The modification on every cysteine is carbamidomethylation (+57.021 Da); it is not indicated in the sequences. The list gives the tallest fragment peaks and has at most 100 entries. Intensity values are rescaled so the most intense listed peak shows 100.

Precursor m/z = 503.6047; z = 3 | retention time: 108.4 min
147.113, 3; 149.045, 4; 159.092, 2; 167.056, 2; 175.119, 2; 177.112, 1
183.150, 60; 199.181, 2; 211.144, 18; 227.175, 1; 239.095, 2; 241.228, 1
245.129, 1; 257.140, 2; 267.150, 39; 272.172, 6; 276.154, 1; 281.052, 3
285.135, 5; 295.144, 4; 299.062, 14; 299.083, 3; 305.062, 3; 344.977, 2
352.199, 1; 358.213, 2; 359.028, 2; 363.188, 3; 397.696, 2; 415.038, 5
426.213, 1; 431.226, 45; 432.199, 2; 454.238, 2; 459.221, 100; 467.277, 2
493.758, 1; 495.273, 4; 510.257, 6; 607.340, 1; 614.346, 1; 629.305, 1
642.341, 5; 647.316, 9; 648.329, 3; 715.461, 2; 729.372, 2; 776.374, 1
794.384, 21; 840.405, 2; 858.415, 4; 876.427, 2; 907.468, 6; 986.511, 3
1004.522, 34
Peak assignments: y1 (147.113), y2 (276.154), y3 (363.188), y4 (510.257), y5 (647.316), y6 (794.384), y6++ (397.696), y7 (907.468), y7++ (454.238), y8 (1004.522), b2 (295.144), y5-H2O (629.305), y6-H2O (776.374), y8-H2O (986.511), y8-H2O++ (493.758), a2 (267.150), FPI internal (358.213), PIFH internal (495.273), PIFHF internal (642.341), PIFHFS internal (729.372)
First choice: FFPIPIFHFSEK - very strong, 99%
PTMs: none
Elemental formula: C78H105N15O16
Error: +3.9 ppm
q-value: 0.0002
From protein: Complement component C6 (C6, E9Q6D8)
Residues: 278-289
Observed mass: 1507.792 Da
Order not fixed by the main ion series: P3-I4

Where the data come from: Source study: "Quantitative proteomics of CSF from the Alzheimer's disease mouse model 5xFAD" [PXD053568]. Biological source: Mus musculus. Sample conditions: material: cerebrospinal fluid. Digested with trypsin. Tandem mass spectra were obtained on Q Exactive HF by means of HCD fragmentation.